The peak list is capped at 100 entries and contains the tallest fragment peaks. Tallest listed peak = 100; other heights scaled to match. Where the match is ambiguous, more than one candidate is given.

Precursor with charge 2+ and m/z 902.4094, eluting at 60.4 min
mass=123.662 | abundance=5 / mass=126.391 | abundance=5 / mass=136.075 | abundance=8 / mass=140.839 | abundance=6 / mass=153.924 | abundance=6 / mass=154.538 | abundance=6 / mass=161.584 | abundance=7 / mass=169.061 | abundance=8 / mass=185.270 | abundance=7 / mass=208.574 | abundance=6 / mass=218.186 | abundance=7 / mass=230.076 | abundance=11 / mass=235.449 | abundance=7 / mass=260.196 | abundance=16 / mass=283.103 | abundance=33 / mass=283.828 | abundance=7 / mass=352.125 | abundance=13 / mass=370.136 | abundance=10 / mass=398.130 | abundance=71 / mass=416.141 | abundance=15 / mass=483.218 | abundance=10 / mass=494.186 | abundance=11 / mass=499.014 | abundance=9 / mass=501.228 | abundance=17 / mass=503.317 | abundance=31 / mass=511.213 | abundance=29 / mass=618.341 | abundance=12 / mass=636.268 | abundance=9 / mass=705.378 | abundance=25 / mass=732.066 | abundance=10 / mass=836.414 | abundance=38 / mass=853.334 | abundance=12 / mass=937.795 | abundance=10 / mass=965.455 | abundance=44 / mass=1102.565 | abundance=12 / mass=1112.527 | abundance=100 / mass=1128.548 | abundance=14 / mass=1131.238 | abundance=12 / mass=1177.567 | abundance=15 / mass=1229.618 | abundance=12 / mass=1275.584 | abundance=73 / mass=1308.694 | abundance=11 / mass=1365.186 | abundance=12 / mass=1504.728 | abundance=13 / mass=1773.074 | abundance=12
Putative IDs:
1. EGNDLYFEMSDSGVIK	99%
Mods: none
Precursor error: +0.5 ppm
Intensity explained: 64%
Bond coverage: 9 of 15
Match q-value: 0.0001
Identified fragments: imm Y = 136.08 | b2-H2O+ = 169.06 | int(ND) = 230.08 | y2+ = 260.20 | b3-H2O+ = 283.10 | b4-H2O+ = 398.13 | b4+ = 416.14 | y5+ = 503.32 | b5-H2O+ = 511.21 | y6+ = 618.34 | y7+ = 705.38 | y8+ = 836.41 | y9+ = 965.46 | y10+ = 1112.53 | y11+ = 1275.58

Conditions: The sample was sourced from Staphylococcus aureus. Insoluble protein fraction digested with trypsin by microwave-assisted digestion (60°C, 30 min), dried, dissolved in 0.1% formic acid; nanoAcquity UPLC coupled to Q Exactive, HCD fragmentation. Sample details: extract: insoluble protein fraction, trypsin digest. The digesting enzyme was trypsin. Data acquired on Q Exactive.